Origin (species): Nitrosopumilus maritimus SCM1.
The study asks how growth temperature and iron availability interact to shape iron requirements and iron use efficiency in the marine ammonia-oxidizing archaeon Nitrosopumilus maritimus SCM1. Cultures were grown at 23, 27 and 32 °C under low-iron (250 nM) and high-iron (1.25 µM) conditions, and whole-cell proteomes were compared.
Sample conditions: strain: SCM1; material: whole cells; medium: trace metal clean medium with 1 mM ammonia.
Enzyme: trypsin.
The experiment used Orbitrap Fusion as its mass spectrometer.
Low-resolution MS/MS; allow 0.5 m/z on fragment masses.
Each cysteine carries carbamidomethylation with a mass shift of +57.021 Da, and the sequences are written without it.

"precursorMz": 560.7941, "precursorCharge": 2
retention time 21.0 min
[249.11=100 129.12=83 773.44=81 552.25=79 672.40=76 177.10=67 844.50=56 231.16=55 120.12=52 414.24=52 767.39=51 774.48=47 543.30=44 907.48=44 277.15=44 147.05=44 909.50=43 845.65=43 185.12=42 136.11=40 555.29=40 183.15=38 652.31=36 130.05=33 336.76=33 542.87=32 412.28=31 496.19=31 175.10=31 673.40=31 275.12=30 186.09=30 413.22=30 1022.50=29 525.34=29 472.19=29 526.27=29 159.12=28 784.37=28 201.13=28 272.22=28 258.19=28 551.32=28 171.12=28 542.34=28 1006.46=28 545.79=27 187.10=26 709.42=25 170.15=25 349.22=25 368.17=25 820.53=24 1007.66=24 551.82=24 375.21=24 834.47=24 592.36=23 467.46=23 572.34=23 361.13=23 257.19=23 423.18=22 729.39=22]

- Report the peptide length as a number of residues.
  Residue count: 9.

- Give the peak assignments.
  147.05 y1 +K, 275.12 y2 +Q, 412.28 y3 +H, 525.34 y4 +L, 672.40 y5 +F, 336.76 y5²⁺, 773.44 y6 +T, 844.50 y7 +A, 277.15 b2 +EF, 709.42 b6, 129.12 y1-H2O, 257.19 y2-H2O, 258.19 y2-NH3, 249.11 a2, 551.82 precursor-H2O²⁺, 120.12 imm F, 673.40 y5 iso1, 774.48 y6 iso1

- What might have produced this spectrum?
  #1 EFATFLHQK: 99%